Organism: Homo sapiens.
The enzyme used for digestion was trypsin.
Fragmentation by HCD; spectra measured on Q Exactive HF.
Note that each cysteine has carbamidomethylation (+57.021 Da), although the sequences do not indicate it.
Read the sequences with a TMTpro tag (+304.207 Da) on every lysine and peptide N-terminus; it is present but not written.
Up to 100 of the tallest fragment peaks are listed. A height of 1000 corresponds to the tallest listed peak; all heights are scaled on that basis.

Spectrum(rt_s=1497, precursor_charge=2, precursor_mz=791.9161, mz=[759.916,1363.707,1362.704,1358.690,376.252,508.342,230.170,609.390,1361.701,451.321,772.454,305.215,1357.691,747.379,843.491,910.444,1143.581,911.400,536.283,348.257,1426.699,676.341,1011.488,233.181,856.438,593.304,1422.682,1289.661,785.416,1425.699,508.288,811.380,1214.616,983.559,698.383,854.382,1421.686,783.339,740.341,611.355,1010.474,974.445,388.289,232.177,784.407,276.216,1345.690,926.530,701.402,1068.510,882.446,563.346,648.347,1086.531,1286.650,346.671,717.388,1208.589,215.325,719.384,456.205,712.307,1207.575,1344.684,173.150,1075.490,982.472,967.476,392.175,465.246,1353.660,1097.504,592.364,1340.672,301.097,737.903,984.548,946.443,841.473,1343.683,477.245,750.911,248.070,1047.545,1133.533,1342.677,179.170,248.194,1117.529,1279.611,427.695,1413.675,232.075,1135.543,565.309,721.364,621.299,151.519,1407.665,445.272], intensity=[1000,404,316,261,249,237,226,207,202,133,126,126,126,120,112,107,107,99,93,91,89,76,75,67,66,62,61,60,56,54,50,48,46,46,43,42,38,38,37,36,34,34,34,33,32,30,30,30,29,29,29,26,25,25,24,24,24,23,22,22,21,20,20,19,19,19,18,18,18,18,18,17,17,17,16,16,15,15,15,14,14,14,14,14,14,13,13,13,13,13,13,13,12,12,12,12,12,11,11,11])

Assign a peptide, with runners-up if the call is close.
* ACGM(ox)AYTGK (99%)

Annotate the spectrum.
451.32: y1+, 508.34: y2+, 609.39: y3+, 772.45: y4+, 843.49: y5+, 1047.55: y7+, 1207.58: y8+, 376.25: b1+, 536.28: b2+, 593.30: b3+, 740.34: b4+, 811.38: b5+, 974.45: b6+, 1075.49: b7+, 592.36: y3-NH3+, 926.53: y6-CH4SO+, 1143.58: y8-CH4SO+, 676.34: b4-CH4SO+, 747.38: b5-CH4SO+, 910.44: b6-CH4SO+, 1011.49: b7-CH4SO+, 1068.51: b8-CH4SO+, 348.26: a1+, 508.29: a2+, 565.31: a3+, 946.44: a6+, 759.92: precursor-CH4SO++, 305.22: tag ion, 1208.59: y8+ isotope

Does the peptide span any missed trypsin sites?
Missed sites: 0.

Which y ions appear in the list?
y1, y2, y3, y4, y5, y7 and y8.

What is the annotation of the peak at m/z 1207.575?
Peak at m/z 1207.575, assigned y8+: the last 8 residues (CGMAYTGK), charge 1+.

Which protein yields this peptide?
Transketolase-like protein 1 (TKTL1, P51854), residues 103 to 111 (not unique: other genes encoding it, 2).